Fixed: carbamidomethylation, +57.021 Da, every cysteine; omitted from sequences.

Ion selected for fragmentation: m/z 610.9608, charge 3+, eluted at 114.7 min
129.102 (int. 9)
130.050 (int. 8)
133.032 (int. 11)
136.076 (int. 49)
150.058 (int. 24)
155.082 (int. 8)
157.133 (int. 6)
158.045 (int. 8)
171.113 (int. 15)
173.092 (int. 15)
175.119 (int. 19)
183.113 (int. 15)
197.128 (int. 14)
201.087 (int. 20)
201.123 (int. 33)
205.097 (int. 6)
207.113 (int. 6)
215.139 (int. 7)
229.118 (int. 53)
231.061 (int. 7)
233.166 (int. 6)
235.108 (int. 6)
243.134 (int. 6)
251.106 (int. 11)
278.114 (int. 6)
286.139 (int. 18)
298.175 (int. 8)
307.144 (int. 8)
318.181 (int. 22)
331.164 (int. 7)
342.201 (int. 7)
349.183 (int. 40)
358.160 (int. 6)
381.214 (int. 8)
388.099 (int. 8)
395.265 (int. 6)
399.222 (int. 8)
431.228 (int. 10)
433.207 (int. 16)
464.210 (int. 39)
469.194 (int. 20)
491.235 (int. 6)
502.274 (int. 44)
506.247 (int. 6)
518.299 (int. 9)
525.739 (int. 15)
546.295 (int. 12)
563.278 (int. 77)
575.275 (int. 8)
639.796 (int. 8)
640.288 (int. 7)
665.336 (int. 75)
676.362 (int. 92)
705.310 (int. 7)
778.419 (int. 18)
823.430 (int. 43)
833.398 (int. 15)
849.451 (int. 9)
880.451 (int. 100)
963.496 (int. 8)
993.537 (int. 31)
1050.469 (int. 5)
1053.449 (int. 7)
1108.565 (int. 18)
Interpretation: AELEDFYNALYAQQR
Certainty: high, 99%
Also possible: none found
Modified residues: none
Elemental formula: C82H119N21O27
Monoisotopic mass: 1829.8584 Da
Mass error: +1.2 ppm
Intensity explained: 23%
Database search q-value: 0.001
From protein: Uncharacterized protein (NEMVEDRAFT_v1g232380, A7RX37)
Location: 41-55
Taxon: Nematostella vectensis
Observed mass: 1829.861 Da
Cleavage: one end was not made by the enzyme
Residues whose order the peaks leave open: A1-E2, L3-F6, A12-Q14
Interpreted peaks: y5 (665.336); Imm-Y (136.076); y4 (502.274); b2 (201.087); y1 (175.119); y6 (778.419); a2 (173.092); y7 (849.451); y8 (963.496); b9 (1053.449); b6 (705.310); LED internal (358.160)

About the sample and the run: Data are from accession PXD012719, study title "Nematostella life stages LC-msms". Species: Nematostella vectensis. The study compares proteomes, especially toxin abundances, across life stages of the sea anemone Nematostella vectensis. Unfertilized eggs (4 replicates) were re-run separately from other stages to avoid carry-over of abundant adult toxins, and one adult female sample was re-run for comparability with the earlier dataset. Protease for the digest: trypsin. Mass spectrometer Q Exactive, fragmentation HCD.